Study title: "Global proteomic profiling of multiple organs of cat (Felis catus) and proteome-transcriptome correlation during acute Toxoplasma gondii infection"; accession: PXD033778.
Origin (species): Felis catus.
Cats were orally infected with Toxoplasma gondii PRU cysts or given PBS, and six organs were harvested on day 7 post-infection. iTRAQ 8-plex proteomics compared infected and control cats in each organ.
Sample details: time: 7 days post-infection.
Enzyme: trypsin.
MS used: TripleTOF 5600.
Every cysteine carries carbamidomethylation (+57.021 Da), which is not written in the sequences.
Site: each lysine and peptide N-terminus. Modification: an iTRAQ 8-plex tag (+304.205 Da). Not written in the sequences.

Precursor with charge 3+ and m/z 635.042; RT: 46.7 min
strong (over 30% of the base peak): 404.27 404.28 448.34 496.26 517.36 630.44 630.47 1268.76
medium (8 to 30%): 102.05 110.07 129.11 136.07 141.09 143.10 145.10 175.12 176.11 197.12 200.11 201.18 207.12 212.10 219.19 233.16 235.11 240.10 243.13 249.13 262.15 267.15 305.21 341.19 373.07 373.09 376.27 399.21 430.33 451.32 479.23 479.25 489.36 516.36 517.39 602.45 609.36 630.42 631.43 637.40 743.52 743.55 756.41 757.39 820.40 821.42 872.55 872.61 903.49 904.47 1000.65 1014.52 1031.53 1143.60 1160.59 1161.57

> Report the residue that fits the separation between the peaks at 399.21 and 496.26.
Delta = 97.05; match: proline (P) (residue mass 97.05).

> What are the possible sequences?
VILLEQFFLPHSR
Reliability: 99%
Alternatives: none close

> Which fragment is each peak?
175.12 is y1 | 262.15 is y2 | 399.21 is y3 | 496.26 is y4 | 756.41 is y6 | 903.49 is y7 | 1031.53 is y8 | 1160.59 is y9 | 404.28 is b1 | 517.36 is b2 | 630.44 is b3 | 1000.65 is b6 | 479.23 is y4-NH3 | 1014.52 is y8-NH3 | 602.45 is a3 | 102.05 is immonium E | 110.07 is immonium H | 305.21 is cleaved tag

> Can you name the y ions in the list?
y1, y2, y3, y4, y6, y7, y8 and y9.